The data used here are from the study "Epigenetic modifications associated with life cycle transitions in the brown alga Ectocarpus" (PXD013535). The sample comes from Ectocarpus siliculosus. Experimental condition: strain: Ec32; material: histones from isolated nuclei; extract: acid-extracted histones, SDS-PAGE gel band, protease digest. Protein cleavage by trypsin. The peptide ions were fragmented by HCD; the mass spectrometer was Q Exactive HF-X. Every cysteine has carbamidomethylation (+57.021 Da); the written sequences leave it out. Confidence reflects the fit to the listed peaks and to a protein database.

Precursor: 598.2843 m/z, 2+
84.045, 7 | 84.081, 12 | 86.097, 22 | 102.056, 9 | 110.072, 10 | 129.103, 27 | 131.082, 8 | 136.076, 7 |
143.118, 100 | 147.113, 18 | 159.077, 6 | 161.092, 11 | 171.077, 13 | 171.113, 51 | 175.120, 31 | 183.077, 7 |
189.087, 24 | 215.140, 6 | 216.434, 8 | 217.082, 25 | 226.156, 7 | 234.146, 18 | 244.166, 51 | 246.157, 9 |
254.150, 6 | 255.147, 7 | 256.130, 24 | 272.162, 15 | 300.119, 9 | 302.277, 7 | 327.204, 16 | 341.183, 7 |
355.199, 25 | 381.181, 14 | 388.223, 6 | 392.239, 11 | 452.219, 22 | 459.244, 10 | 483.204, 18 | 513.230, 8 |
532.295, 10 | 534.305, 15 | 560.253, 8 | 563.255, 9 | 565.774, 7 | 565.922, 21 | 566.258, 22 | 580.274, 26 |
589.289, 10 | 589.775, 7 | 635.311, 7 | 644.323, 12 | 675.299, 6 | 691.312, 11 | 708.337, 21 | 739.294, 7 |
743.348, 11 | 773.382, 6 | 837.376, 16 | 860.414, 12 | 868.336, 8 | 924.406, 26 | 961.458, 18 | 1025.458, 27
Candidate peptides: {"GITSEQQAM[+15.9949]SK": 0.99}
Modifications: oxidation on M9
Formula: C47H82N14O20S
Monoisotopic mass: 1194.5551 Da
Precursor mass error: -0.8 ppm
Species: Ectocarpus siliculosus
Measured neutral mass: 1194.554 Da
Fragment annotation:
m/z 143.12: a2
m/z 244.17: a3
m/z 171.11: b2
m/z 1025.46: y9
m/z 129.10: y1-H2O
m/z 580.27: y5
m/z 924.41: y8
m/z 217.08: internal-SE
m/z 189.09: internal-TS
m/z 86.10: immonium L/I
m/z 452.22: y4
m/z 708.34: y6
m/z 234.15: y2
m/z 147.11: y1
m/z 961.46: y9-CH4SO
m/z 837.38: y7
m/z 272.16: b3
m/z 381.18: y3
m/z 171.08: internal-TS-H2O
m/z 84.08: immonium K-NH3
m/z 860.41: y8-CH4SO
m/z 161.09: internal-TS-CO
m/z 691.31: y6-NH3
m/z 589.29: prec-H2O²⁺
m/z 102.06: immonium E
m/z 563.26: y5-NH3
m/z 513.23: y9²⁺
m/z 84.05: immonium E-H2O
m/z 341.18: b4-H2O
m/z 589.78: prec-NH3²⁺
m/z 773.38: y7-CH4SO
m/z 254.15: b3-H2O
m/z 388.22: y4-CH4SO
m/z 215.14: internal-IT